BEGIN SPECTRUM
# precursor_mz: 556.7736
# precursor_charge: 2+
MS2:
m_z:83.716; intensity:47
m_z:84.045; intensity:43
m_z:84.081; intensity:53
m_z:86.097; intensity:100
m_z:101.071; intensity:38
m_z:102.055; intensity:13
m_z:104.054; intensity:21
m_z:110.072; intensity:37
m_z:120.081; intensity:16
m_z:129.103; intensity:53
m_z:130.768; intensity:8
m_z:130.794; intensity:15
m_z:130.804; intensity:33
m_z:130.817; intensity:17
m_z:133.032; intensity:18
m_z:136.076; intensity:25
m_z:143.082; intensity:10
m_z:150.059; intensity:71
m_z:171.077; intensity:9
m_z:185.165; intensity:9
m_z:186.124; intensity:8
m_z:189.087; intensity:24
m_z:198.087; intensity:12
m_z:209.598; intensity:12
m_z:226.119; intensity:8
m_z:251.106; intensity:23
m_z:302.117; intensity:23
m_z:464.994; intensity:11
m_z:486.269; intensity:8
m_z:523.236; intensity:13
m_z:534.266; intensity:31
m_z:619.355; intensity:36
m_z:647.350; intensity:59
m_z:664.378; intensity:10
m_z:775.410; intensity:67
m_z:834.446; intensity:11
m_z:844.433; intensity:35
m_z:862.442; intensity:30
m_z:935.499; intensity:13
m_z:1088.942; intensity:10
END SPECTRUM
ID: VRDYIQSTM
Match confidence: near certain
Modifications: none; Molecular formula: C47H77N13O16S; Precursor error: -0.5 ppm; Bonds covered: 5 of 8
Marked peaks:
- Imm-Q-NH3, 84.045
- Imm-L/I, 86.097
- Imm-Q, 101.071
- Imm-M, 104.054
- Imm-Y, 136.076
- y1, 150.059
- internal ST-H2O, 171.077
- internal ST, 189.087
- y2, 251.106
- b4, 534.266
- a5, 619.355
- b5, 647.350
- b6, 775.410
- a7, 834.446
- b7-H2O, 844.433
- b7, 862.442

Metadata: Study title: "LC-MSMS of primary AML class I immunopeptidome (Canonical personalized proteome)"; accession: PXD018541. The sample comes from Homo sapiens. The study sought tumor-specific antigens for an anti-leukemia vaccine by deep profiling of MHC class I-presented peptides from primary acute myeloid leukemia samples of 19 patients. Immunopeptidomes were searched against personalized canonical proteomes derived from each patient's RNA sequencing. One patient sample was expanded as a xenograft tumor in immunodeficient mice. Conditions of this sample: material: leukemic blasts; clinical group: acute myeloid leukemia; extract: MHC class I peptides. Keep in mind that nobody digested this sample with a protease before measuring it. Tandem mass spectra were obtained on Q Exactive HF.